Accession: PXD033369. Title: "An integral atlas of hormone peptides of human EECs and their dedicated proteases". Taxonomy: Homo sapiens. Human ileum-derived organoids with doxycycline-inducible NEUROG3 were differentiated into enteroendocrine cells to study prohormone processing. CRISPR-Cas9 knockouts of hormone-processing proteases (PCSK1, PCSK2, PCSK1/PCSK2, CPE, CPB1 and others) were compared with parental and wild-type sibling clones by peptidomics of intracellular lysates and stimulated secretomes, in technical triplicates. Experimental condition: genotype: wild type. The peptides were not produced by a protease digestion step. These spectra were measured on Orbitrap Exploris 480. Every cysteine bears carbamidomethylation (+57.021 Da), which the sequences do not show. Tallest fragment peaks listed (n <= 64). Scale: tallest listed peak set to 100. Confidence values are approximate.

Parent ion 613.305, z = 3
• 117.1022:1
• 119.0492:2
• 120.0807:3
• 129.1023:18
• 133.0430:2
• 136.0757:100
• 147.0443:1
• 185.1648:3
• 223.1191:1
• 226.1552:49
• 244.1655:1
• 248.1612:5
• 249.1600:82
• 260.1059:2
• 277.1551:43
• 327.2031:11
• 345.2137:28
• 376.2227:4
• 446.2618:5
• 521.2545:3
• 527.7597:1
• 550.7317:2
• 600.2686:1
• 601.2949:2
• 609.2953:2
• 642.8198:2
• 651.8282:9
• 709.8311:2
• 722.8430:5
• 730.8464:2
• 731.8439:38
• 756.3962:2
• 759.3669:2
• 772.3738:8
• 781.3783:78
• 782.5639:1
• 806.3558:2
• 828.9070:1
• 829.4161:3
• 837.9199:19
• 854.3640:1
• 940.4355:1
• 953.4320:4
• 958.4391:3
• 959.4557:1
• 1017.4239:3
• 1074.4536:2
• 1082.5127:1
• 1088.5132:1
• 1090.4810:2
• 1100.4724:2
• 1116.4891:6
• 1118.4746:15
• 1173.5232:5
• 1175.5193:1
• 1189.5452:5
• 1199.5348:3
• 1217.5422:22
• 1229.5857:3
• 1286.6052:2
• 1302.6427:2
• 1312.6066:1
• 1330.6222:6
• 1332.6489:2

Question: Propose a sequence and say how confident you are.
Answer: YLVCGERGFFYTPKT - very strong, 99%

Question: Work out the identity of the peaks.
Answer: 248.1612 [y2] | 345.2137 [y3] | 446.2618 [y4] | 756.3962 [y6] | 1302.6427 [y11] | 651.8282 [y11 2+] | 731.8439 [y12 2+] | 781.3783 [y13 2+] | 521.2545 [y13 3+] | 837.9199 [y14 2+] | 277.1551 [b2] | 376.2227 [b3] | 1082.5127 [b9] | 1229.5857 [b10] | 327.2031 [y3-H2O] | 642.8198 [y11-H2O 2+] | 722.8430 [y12-H2O 2+] | 772.3738 [y13-H2O 2+] | 828.9070 [y14-H2O 2+] | 249.1600 [a2] | 226.1552 [int PK] | 260.1059 [int VC] | 120.0807 [immonium F] | 133.0430 [immonium C(cam)] | 136.0757 [immonium Y]